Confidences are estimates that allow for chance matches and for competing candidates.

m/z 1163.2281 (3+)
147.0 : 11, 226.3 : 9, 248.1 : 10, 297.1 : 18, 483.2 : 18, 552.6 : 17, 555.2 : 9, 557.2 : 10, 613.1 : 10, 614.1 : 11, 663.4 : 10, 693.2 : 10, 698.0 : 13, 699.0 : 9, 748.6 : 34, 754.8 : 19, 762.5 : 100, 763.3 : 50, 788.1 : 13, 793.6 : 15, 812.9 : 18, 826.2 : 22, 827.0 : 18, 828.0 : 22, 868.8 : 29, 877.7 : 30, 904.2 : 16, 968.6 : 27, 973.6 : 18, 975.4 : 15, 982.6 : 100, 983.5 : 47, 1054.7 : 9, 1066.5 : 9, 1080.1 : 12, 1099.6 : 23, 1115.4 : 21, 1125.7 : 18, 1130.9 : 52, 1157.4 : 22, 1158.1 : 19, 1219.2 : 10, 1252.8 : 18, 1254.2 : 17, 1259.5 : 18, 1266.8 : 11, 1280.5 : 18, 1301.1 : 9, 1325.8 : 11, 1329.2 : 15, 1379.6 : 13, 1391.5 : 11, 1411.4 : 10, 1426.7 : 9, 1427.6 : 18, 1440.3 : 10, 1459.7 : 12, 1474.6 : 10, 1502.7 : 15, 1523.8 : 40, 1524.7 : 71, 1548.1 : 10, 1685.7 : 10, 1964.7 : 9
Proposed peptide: AGPAWMVTRTEGHEETPLPPAQSQTQEGGPAAGK with an M+1 precursor - about even, 40%
Observed mass: 3486.662 Da (M+1 peak)
Peak labels: 147.0 is y(1); 297.1 is b(4); 483.2 is b(5); 557.2 is y(7); 614.1 is b(6); 698.0 is b(13)²⁺; 762.5 is b(14)²⁺ or y(16)²⁺; 877.7 is b(16)²⁺; 973.6 is b(18)-H2O²⁺ or y(20)-H2O²⁺; 982.6 is y(20)²⁺ or b(18)²⁺; 1115.4 is y(22)²⁺ or b(21)²⁺; 1259.5 is y(25)²⁺; 1426.7 is y(15); 1502.7 is y(29)²⁺; 1523.8 is y(16) or b(14)

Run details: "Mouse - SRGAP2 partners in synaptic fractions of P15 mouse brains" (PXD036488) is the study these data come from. The sample originates from Mus musculus. The protease used was trypsin. Note that the data were acquired on Orbitrap Fusion with HCD fragmentation. Fragments were measured at unit resolution, so match them within 0.5 m/z.